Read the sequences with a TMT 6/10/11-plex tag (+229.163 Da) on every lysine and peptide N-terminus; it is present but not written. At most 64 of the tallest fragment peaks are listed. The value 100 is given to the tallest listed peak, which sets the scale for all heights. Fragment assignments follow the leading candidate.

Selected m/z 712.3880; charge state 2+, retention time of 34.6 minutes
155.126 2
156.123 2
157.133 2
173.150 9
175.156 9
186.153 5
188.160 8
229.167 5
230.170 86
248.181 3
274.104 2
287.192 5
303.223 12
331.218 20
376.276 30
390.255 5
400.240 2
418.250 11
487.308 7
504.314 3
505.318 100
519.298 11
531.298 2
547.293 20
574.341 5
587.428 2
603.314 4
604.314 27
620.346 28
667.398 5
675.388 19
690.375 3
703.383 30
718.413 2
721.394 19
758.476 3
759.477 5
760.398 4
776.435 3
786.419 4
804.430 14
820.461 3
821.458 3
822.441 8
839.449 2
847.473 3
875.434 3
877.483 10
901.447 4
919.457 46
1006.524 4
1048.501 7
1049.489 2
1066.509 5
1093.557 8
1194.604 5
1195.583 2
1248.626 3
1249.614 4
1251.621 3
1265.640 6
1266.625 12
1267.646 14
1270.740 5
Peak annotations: y2+ = 505.318, cleaved tag = 230.170, b7+ = 919.457, y1+ = 376.276, b5+ = 703.383, y3+ = 620.346, b4+ = 604.314, b1+ = 331.218, b3+ = 547.293, y4+ = 721.394, a5+ = 675.388, b6+ = 804.430, a1+ = 303.223, a3+ = 519.298, b2+ = 418.250, y6+ = 877.483, y8+ = 1093.557, b8+ = 1048.501, y2-H2O+ = 487.308, a2+ = 390.255, b7-H2O+ = 901.447, y7+ = 1006.524, b6-H2O+ = 786.419, y3-NH3+ = 603.314, a6+ = 776.435, y5+ = 820.461, internal SEG = 274.104, b2-H2O+ = 400.240
Suggested sequence: TSEGVTN(+0.98)EK (confident)
Mods: deamidation on N7 | Error: +0.5 ppm | Matched intensity: 76% | Bonds covered: 8 of 8 | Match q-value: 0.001 | From protein: Peptidyl-prolyl cis-trans isomerase FKBP5 (FKBP5, Q13451) | Position in protein: 433-441 | Taxon: Homo sapiens

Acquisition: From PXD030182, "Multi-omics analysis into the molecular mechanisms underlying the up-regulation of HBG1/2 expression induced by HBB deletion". Origin (species): Homo sapiens. Recorded for this sample: strain: HUDEP2; material: cells; mixed conditions: wild type and HBB knockout. Digestion was done with trypsin. Mass spectrometer LTQ Orbitrap, fragmentation HCD.